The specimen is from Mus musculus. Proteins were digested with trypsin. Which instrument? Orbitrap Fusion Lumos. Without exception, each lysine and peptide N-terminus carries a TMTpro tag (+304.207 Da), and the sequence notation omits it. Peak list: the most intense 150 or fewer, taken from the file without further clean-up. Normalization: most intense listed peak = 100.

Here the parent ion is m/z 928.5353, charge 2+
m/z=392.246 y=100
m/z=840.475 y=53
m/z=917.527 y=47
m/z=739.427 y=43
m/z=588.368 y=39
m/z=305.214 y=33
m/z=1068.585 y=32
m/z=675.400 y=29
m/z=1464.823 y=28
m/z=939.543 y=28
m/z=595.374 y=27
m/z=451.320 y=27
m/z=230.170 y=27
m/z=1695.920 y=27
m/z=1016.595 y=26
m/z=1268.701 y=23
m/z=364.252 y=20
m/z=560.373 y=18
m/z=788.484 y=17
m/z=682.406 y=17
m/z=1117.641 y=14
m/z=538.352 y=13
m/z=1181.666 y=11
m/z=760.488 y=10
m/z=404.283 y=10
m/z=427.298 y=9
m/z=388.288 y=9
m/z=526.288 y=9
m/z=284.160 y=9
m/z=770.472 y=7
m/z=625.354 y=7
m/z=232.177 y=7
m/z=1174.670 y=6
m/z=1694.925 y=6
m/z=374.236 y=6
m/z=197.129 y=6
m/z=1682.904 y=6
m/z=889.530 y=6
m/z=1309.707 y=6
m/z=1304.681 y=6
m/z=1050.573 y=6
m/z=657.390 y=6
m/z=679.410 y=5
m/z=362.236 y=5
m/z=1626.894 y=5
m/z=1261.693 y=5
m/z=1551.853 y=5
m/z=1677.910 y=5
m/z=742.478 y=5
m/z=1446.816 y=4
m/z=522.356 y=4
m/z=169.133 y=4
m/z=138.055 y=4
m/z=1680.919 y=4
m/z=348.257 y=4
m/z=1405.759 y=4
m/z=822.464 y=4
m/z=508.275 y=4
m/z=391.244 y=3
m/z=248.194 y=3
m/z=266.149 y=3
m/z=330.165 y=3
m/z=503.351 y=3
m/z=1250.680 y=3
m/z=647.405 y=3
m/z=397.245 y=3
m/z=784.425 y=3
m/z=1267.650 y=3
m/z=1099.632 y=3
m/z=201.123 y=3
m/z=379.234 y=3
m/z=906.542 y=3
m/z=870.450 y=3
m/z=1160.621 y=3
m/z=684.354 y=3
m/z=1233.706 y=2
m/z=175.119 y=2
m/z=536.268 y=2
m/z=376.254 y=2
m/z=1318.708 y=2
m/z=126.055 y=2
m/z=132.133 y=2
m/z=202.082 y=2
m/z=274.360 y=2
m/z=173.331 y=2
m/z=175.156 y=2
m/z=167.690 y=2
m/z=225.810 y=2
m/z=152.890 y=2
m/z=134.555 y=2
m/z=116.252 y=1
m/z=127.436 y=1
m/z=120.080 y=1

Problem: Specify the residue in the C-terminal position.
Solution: Lysine, written K.

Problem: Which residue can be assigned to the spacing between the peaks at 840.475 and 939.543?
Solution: Delta = 99.068; match: valine (V) (residue mass 99.068).

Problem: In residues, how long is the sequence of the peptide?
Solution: Number of residues: 13.

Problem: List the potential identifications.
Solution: SPVSIEVTGSGSK (prob. 99%)

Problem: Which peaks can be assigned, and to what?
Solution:
132.133	reporter ion
169.133	int PV-CO
197.129	int PV
201.123	int SI
202.082	int GSG
266.149	int PVS-H2O
284.160	int PVS
305.214	whole tag
330.165	int SIE
364.252	a1
392.246	b1
397.245	int PVSI
451.320	y1
526.288	y8-NH3^2
538.352	y2
560.373	a3
588.368	b3
595.374	y3
625.354	int PVSIEV
647.405	a4
657.390	b4-H2O
675.400	b4
682.406	y4
739.427	y5
760.488	a5
770.472	b5-H2O
788.484	b5
822.464	y6-H2O
840.475	y6
889.530	a6
917.527	b6
939.543	y7
1016.595	b7
1050.573	y8-H2O
1068.585	y8
1099.632	b8-H2O
1117.641	b8
1174.670	b9
1181.666	y9
1233.706	a10
1261.693	b10
1268.701	y10
1318.708	b11
1405.759	b12
1446.816	y12-H2O
1464.823	y12

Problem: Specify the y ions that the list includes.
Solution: y1, y2, y3, y4, y5, y6, y7, y8, y9, y10 and y12.

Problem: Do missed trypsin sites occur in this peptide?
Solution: No missed sites.

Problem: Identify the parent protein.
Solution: Complement component C8 alpha chain (C8a, Q8K182), residues 259 to 271.